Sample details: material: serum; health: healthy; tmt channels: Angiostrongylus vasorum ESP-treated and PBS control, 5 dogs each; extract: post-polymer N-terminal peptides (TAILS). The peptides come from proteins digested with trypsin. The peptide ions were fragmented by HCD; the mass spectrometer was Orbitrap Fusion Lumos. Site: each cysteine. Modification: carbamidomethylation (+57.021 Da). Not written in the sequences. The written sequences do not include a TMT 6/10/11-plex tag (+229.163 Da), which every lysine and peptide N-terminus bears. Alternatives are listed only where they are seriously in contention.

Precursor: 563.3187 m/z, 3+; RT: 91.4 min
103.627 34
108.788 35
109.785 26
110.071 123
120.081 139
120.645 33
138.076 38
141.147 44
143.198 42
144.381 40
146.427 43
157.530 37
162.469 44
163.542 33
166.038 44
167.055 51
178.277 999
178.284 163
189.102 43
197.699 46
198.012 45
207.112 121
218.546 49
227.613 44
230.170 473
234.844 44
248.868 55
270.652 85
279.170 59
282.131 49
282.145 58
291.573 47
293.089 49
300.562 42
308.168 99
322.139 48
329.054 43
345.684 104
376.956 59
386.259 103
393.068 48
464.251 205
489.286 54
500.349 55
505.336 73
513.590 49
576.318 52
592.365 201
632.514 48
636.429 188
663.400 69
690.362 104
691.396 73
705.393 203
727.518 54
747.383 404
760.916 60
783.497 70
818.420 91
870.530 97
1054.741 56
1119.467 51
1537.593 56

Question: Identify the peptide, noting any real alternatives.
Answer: SATSGGGASFKLF, 99%

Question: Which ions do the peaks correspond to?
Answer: 120.081: imm. F, 230.170: intact tag, 279.170: y2, 489.286: b3, 576.318: b4, 592.365: internal SFK, 636.429: y3, 663.400: internal ASFK, 690.362: b6, 705.393: b11²⁺, 747.383: b7, 783.497: y4, 818.420: b8, 870.530: y5

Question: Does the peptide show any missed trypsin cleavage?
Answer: The chain stayed uncut after K11, which makes 1.